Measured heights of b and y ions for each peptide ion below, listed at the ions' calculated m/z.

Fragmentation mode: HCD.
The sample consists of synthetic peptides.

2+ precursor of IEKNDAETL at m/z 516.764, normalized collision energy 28
1) [132.102, 45] <y1>
2) [233.150, 100] <y2>
3) [243.134, 33] <b2>
4) [336.172, 3] <b6²⁺>
5) [362.192, 3] <y3>
6) [371.229, 2] <b3>
7) [400.693, 16] <b7²⁺>
8) [451.217, 35] <b8²⁺>
9) [485.272, 5] <b4>
10) [600.299, 11] <b5>
11) [662.299, 2] <y6>
12) [671.336, 18] <b6>
13) [790.394, 60] <y7>
14) [800.378, 70] <b7>
15) [901.426, 50] <b8>
16) [919.437, 40] <y8>

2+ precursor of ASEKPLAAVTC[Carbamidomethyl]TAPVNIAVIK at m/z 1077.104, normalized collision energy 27
1) [147.113, 9] <y1>
2) [260.197, 25] <y2>
3) [288.119, 12] <b3>
4) [359.265, 17] <y3>
5) [416.214, 22] <b4>
6) [430.302, 25] <y4>
7) [513.267, 10] <b5>
8) [543.386, 8] <y5>
9) [626.351, 26] <b6>
10) [657.429, 12] <y6>
11) [697.388, 50] <b7>
12) [764.432, 3] <y15²⁺>
13) [768.425, 44] <b8>
14) [805.914, 10] <b16²⁺>
15) [853.551, 52] <y8>
16) [862.456, 33] <b17²⁺>
17) [867.493, 65] <b9>
18) [869.500, 49] <y17²⁺>
19) [897.975, 26] <b18²⁺>
20) [924.588, 22] <y9>
21) [933.548, 35] <y18²⁺>
22) [947.509, 17] <b19²⁺>
23) [968.541, 22] <b10>
24) [998.069, 11] <y19²⁺>
25) [1004.051, 13] <b20²⁺>
26) [1025.635, 26] <y10>
27) [1041.585, 4] <y20²⁺>
28) [1128.572, 9] <b11>
29) [1185.666, 31] <y11>
30) [1229.620, 11] <b12>
31) [1286.714, 93] <y12>
32) [1300.657, 37] <b13>
33) [1385.782, 54] <y13>
34) [1456.819, 57] <y14>
35) [1496.778, 12] <b15>
36) [1527.856, 31] <y15>
37) [1610.821, 4] <b16>
38) [1723.905, 9] <b17>
39) [1737.993, 100] <y17>
40) [1794.942, 6] <b18>
41) [1894.010, 11] <b19>

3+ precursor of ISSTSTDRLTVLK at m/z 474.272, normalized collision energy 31
1) [147.113, 21] <y1>
2) [201.123, 13] <b2>
3) [260.197, 18] <y2>
4) [359.265, 3] <y3>
5) [365.253, 1] <y6²⁺>
6) [422.766, 1] <y7²⁺>
7) [424.709, 1] <b8²⁺>
8) [460.313, 2] <y4>
9) [473.290, 2] <y8²⁺>
10) [481.251, 1] <b9²⁺>
11) [516.806, 6] <y9²⁺>
12) [531.775, 1] <b10²⁺>
13) [567.330, 13] <y10²⁺>
14) [573.397, 1] <y5>
15) [581.309, 1] <b11²⁺>
16) [610.846, 51] <y11²⁺>
17) [637.851, 1] <b12²⁺>
18) [654.362, 100] <y12²⁺>
19) [729.498, 3] <y6>
20) [844.525, 1] <y7>
21) [848.411, 1] <b8>
22) [945.573, 2] <y8>
23) [961.495, 6] <b9>
24) [1032.605, 4] <y9>
25) [1062.543, 1] <b10>
26) [1133.652, 3] <y10>
27) [1161.611, 8] <b11>

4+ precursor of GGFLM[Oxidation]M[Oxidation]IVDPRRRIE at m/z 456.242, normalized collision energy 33
1) [115.050, 4] <b2>
2) [148.060, 1] <y1>
3) [262.119, 4] <b3>
4) [276.172, 40] <y6³⁺>
5) [314.514, 1] <y7³⁺>
6) [347.537, 1] <y8³⁺>
7) [365.228, 1] <y5²⁺>
8) [375.203, 1] <b4>
9) [385.232, 1] <y9³⁺>
10) [413.754, 100] <y6²⁺>
11) [417.246, 1] <y3>
12) [434.243, 2] <y10³⁺>
13) [471.267, 2] <y7²⁺>
14) [483.255, 6] <y11³⁺>
15) [520.802, 5] <y8²⁺>
16) [520.950, 6] <y12³⁺>
17) [522.238, 1] <b5>
18) [569.973, 1] <y13³⁺>
19) [573.347, 1] <y4>
20) [577.344, 6] <y9²⁺>
21) [650.861, 6] <y10²⁺>
22) [724.379, 2] <y11²⁺>
23) [780.921, 1] <y12²⁺>
24) [826.501, 1] <y6>

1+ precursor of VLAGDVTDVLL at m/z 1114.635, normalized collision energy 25
1) [213.160, 5] <b2>
2) [245.186, 2] <y2>
3) [284.197, 2] <b3>
4) [341.218, 2] <b4>
5) [344.254, 1] <y3>
6) [456.245, 27] <b5>
7) [459.281, 1] <y4>
8) [555.314, 38] <b6>
9) [560.329, 3] <y5>
10) [656.361, 15] <b7>
11) [659.397, 2] <y6>
12) [771.388, 100] <b8>
13) [831.446, 1] <y8>
14) [870.457, 94] <b9>
15) [902.483, 4] <y9>
16) [983.541, 33] <b10>
17) [1015.567, 1] <y10>

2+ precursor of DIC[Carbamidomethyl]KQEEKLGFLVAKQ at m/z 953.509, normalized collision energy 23
1) [147.076, 16] <y1>
2) [229.118, 3] <b2>
3) [275.171, 16] <y2>
4) [346.208, 22] <y3>
5) [389.149, 6] <b3>
6) [445.277, 6] <y4>
7) [558.361, 5] <y5>
8) [645.302, 4] <b5>
9) [759.438, 3] <y13²⁺>
10) [762.451, 13] <y7>
11) [774.345, 7] <b6>
12) [780.908, 11] <b13²⁺>
13) [816.427, 15] <b14²⁺>
14) [839.453, 23] <y14²⁺>
15) [875.535, 7] <y8>
16) [880.474, 100] <b15²⁺>
17) [895.995, 17] <y15²⁺>
18) [903.388, 9] <b7>
19) [1003.630, 6] <y9>
20) [1031.483, 6] <b8>
21) [1132.672, 7] <y10>
22) [1144.567, 10] <b9>
23) [1261.715, 7] <y11>
24) [1461.741, 5] <b12>